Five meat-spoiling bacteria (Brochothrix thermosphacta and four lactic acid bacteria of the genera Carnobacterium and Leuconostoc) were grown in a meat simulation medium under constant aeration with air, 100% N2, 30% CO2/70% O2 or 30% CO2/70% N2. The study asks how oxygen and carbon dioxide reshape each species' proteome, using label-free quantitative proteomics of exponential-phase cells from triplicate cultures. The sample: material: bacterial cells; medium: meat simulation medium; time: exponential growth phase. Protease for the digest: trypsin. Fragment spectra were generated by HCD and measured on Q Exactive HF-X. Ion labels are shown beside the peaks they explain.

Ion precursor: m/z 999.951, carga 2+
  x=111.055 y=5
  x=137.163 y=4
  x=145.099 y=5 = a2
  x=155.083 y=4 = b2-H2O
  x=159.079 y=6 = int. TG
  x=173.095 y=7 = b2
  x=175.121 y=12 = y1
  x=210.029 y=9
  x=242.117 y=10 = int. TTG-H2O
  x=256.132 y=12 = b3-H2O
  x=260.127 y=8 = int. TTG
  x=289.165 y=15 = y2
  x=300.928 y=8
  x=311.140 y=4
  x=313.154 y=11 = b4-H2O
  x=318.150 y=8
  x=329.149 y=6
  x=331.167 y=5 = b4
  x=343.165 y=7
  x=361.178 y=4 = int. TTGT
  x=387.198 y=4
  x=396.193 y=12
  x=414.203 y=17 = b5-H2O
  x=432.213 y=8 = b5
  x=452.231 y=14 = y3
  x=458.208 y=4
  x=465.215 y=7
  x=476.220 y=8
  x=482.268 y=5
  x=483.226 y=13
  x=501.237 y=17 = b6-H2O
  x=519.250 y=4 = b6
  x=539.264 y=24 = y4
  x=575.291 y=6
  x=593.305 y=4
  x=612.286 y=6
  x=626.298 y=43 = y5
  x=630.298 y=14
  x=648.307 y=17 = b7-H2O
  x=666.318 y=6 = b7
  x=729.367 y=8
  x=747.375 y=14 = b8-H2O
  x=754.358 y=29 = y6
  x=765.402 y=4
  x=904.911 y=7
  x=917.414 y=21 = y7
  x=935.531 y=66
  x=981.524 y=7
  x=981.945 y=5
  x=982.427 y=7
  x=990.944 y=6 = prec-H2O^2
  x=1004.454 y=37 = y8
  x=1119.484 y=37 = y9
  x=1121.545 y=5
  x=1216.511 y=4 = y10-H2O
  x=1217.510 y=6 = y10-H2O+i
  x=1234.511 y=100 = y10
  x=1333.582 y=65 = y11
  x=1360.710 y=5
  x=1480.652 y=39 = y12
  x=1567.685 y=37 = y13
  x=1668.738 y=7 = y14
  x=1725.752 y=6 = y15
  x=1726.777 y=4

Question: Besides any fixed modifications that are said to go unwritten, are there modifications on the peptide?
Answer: No modifications to list.

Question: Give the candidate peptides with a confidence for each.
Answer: ATTGTSFVDDSYQSSYNR 0.99